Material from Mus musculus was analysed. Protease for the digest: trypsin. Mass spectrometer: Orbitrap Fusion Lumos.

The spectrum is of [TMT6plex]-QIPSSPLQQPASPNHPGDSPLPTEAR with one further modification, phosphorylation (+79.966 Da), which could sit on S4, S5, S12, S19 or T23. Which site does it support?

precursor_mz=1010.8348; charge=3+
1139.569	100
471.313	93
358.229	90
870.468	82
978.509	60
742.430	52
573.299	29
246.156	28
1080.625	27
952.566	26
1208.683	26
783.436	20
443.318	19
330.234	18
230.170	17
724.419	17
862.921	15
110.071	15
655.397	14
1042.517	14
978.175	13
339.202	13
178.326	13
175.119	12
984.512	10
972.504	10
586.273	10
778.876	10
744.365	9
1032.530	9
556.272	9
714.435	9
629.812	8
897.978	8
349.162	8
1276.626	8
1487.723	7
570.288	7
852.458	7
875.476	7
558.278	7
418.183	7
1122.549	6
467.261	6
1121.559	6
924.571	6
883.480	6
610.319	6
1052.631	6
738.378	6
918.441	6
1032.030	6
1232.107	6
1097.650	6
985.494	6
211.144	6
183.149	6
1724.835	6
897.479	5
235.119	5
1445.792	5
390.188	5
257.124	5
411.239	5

Fits S12, not S5: b5 at 742.430, b7 at 952.566 and b8 at 1080.625. S12 accounts for y14^2 at 744.365, y8 at 870.468 and y10 at 1042.517, which S19 cannot do. The assignment to S12 agrees with b5 at 742.430, b7 at 952.566 and b8 at 1080.625, while the assignment to S4 does not. Assigned site S12: [TMT6plex]-QIPSSPLQQPAS[Phospho]PNHPGDSPLPTEAR.

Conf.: very high
Annotation: imm. H at 110.07; y1 at 175.12; int. IP-CO at 183.15; int. IP at 211.14; tag ion at 230.17; int. HP at 235.12; y2 at 246.16; int. QQ at 257.12; a1 at 330.23; int. PLQ at 339.20; int. PNH at 349.16; b1 at 358.23; a2 at 443.32; int. PLQQ at 467.26; b2 at 471.31; y5-NH3 at 556.27; y11^2 at 570.29; y5 at 573.30; int. PSSPLQ at 610.32; y12-H2O^2 at 629.81; b4 at 655.40; a5 at 714.44; b5-H2O at 724.42; b5 at 742.43; y14^2 at 744.37; y15-H3PO4^2 at 778.88; y7 at 783.44; y8-H2O at 852.46; y17-H3PO4^2 at 862.92; y8 at 870.47; b15-H3PO4^2 at 897.48; b15-H3PO4^2+i at 897.98; a7 at 924.57; b7 at 952.57; precursor-H3PO4^3 at 978.18; y9 at 985.49; b18-H3PO4^2 at 1032.03; b18-H3PO4^2+i at 1032.53; y10 at 1042.52; a8 at 1052.63; b8 at 1080.63; y11-H2O at 1121.56; y11-NH3 at 1122.55; y11 at 1139.57; b9 at 1208.68; y12 at 1276.63; b12-H3PO4 at 1445.79; y14 at 1487.72; y17-H3PO4 at 1724.84